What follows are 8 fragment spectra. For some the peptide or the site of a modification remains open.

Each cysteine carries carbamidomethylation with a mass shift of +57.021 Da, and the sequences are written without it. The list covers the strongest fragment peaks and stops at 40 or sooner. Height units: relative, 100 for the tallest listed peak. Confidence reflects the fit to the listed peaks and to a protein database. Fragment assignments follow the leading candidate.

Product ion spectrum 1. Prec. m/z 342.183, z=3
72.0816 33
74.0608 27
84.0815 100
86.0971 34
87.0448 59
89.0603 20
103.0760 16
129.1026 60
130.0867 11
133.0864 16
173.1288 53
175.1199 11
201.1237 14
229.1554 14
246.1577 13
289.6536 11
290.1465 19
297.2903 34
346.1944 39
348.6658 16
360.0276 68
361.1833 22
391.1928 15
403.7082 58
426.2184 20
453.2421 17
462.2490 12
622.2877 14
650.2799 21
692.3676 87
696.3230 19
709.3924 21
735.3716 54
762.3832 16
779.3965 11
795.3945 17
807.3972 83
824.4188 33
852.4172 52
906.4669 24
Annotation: y1++ 74.0608, y7 824.4188, y8++ 462.2490, b2 201.1237, b7 807.3972, y1-H2O 129.1026, y1-NH3 130.0867, y7-H2O++ 403.7082, y8-NH3 906.4669, y8-H2O++ 453.2421, a2 173.1288, a7 779.3965, Imm-V 72.0816, Imm-K-NH3 84.0815, Imm-L/I 86.0971
Possible sequences: {"TVDLLNIAK with a calcium ion in place of two protons (+37.947 Da); the site is not settled": 0.90}
Source protein: Pyruvate carboxylase (SMACR_05967, A0A8S8ZUM7)

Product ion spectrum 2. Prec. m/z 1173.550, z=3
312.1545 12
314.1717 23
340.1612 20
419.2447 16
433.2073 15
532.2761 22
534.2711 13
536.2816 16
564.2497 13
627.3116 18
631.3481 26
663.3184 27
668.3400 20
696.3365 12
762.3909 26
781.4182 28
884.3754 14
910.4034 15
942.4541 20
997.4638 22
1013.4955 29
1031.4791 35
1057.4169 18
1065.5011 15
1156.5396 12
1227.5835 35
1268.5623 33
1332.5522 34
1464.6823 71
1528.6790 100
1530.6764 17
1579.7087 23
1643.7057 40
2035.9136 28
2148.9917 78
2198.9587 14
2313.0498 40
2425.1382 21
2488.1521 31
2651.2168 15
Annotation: y3 419.2447, y4 534.2711, y7 910.4034, y8 1057.4169, y10 1332.5522, y12 1528.6790, y13 1643.7057, b3 314.1717, b6 631.3481, b7 762.3909, y10-CH4SO 1268.5623, y12-CH4SO 1464.6823, y13-CH4SO 1579.7087, y22-H2O 2425.1382, VDP internal 312.1545, DVFA internal 433.2073
Possible sequences: {"VVDVFAMPQSGTGVSVEAVDPVFQM[+15.9949]NMMDMLR via the M+2 peak": 0.80}

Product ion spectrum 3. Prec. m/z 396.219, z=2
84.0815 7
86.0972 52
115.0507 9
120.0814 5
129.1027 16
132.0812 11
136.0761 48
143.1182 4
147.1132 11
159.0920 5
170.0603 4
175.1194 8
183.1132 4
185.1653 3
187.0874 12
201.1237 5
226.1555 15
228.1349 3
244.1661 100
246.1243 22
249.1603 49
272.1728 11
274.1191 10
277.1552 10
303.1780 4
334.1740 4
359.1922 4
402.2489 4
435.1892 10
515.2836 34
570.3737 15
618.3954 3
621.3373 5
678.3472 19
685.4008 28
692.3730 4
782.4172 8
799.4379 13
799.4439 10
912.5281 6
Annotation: y1 147.1132, y2 244.1661, y3 359.1922, y5 515.2836, y6 678.3472, b2 277.1552, b3 334.1740, y1-H2O 129.1027, y2-H2O 226.1555, a2 249.1603, YGVD internal 435.1892, Imm-K-NH3 84.0815, Imm-L/I 86.0972, Imm-Y 136.0761
Possible sequences: {"LYGVDPK": 0.99}
Share of listed intensity explained: 63%
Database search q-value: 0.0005
Source protein: Biotin carboxylase (SMACR_09567, A0A8S8ZG96)

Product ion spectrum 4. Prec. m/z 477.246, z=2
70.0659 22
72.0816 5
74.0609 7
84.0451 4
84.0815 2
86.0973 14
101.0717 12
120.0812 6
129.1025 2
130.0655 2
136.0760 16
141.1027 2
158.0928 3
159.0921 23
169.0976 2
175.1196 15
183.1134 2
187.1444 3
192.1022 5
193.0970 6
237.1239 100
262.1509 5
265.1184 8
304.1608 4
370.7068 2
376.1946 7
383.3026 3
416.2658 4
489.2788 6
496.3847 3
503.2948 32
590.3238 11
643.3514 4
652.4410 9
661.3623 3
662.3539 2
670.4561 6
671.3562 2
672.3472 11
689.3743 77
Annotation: y1 175.1196, y3 416.2658, y4 503.2948, y5 689.3743, b2 265.1184, y1-NH3 158.0928, y5-NH3 672.3472, a1 74.0609, a2 237.1239, Imm-Q-NH3 84.0451, Imm-L/I 86.0973, Imm-Q 101.0717, Imm-Y 136.0760, Imm-W 159.0921
Possible sequences: {"TYWSQLR": 0.95}
Share of listed intensity explained: 72%
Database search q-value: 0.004
Source protein: Pyruvate carboxylase (SMACR_05967, A0A8S8ZUM7)

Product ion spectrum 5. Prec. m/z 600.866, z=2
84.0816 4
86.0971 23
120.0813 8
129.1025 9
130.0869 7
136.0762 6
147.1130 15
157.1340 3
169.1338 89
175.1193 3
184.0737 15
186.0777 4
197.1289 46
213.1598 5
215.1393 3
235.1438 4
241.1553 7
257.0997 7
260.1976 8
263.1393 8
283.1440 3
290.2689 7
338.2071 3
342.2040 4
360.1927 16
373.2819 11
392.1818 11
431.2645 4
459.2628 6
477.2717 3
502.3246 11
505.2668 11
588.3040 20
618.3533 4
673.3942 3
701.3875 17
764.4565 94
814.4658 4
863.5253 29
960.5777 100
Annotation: y1 147.1130, y2 260.1976, y3 373.2819, y4 502.3246, y6 764.4565, y7 863.5253, y8 960.5777, b2 241.1553, b3 338.2071, y1-H2O 129.1025, y1-NH3 130.0869, a2 213.1598, VP-CO internal 169.1338, VP internal 197.1289, VY-CO internal 235.1438, VY internal 263.1393, VEL internal 342.2040, PVY internal 360.1927, YVE internal 392.1818, VPVY internal 459.2628, YVEL internal 505.2668, PVYVE internal 588.3040, PVYVEL internal 701.3875, Imm-K-NH3 84.0816, Imm-L/I 86.0971, Imm-Y 136.0762
Possible sequences: {"[+27.9949]-LVPVYVELLK": 0.85}
Share of listed intensity explained: 89%
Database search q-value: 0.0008
Source protein: 5-methyltetrahydropteroyltriglutamate--homocysteine S-methyltransferase (SMACR_05345, A0A8S8ZWH3)

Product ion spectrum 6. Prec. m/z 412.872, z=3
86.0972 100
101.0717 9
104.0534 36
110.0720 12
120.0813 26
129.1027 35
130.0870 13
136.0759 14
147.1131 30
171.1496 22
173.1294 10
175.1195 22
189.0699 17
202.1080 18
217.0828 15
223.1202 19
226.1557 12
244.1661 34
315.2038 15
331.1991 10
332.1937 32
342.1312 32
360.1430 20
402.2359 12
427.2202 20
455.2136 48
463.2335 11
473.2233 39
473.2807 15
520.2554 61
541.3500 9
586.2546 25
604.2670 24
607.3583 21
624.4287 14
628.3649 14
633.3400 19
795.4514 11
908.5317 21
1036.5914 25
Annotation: y1 147.1131, y3 332.1937, y4 463.2335, y5 520.2554, y6 633.3400, b3 360.1430, b4 473.2233, b5 604.2670, y1-H2O 129.1027, y1-NH3 130.0870, b3-H2O 342.1312, b4-H2O 455.2136, b5-H2O 586.2546, GM internal 189.0699, Imm-L/I 86.0972, Imm-Q 101.0717, Imm-M 104.0534, Imm-H 110.0720
Possible sequences: {"[+27.9949]-HHGIMIGMGQK": 0.85}
Share of listed intensity explained: 60%
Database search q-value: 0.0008
Source protein: Actin (SMACR_04416, A0A8S8ZT67)

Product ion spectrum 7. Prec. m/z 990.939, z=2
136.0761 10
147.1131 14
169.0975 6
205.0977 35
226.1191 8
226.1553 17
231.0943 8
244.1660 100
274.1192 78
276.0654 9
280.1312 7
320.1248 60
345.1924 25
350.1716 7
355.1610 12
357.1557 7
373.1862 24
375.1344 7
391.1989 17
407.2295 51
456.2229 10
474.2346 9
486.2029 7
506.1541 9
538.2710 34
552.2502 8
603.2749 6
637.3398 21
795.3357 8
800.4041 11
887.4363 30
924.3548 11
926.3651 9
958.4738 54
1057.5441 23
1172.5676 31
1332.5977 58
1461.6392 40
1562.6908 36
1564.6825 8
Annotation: y1 147.1131, y2 244.1660, y3 407.2295, y4 538.2710, y5 637.3398, y6 800.4041, y7 887.4363, y8 958.4738, y9 1057.5441, y10 1172.5676, y11 1332.5977, y12 1461.6392, b2 205.0977, b4 391.1989, y2-H2O 226.1553, b3-H2O 274.1192, b4-H2O 373.1862, CD internal 276.0654, SYV internal 350.1716, CDV internal 375.1344, Imm-Y 136.0761
Possible sequences: {"FGSVT[+27.9949]ECDVASYVMYPK": 0.65, "FGS[+27.9949]VTECDVASYVMYPK": 0.20}
Source protein: Pyruvate carboxylase (SMACR_05967, A0A8S8ZUM7)

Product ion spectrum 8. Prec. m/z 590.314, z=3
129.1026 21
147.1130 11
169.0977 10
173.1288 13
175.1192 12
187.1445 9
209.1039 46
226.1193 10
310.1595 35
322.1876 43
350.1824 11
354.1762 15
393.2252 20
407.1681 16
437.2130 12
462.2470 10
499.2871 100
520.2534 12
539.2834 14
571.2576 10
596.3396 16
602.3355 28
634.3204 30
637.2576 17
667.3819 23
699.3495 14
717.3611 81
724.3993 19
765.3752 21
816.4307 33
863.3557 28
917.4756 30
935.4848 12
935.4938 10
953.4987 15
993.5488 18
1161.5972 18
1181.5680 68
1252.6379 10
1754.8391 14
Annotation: y1 147.1130, y3 602.3355, y4 717.3611, y5 816.4307, y6 917.4756, b5 499.2871, b6 596.3396, b7 667.3819, b8 724.3993, b10 953.4987, y1-H2O 129.1026, y4-H2O 699.3495, y4-H2O++ 350.1824, y10-H2O 1252.6379, b10-H2O 935.4938, PA internal 169.0977, PAG internal 226.1193, PAGQ internal 354.1762, DTK[+226.0776] internal 571.2576
Possible sequences: {"KAEAVPAGQTVDTK[+226.0776]K": 0.90}
Share of listed intensity explained: 50%
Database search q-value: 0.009
Source protein: ATP-dependent RNA helicase SUB2 (SMACR_05233, A0A8S8ZT97)

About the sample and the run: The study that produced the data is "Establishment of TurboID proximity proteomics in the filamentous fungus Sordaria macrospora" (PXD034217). The sample material stems from Sordaria macrospora. Protease used: trypsin. Run on Q Exactive HF. Fragment m/z values are singly charged equivalents where a charge could be assigned, and as recorded otherwise.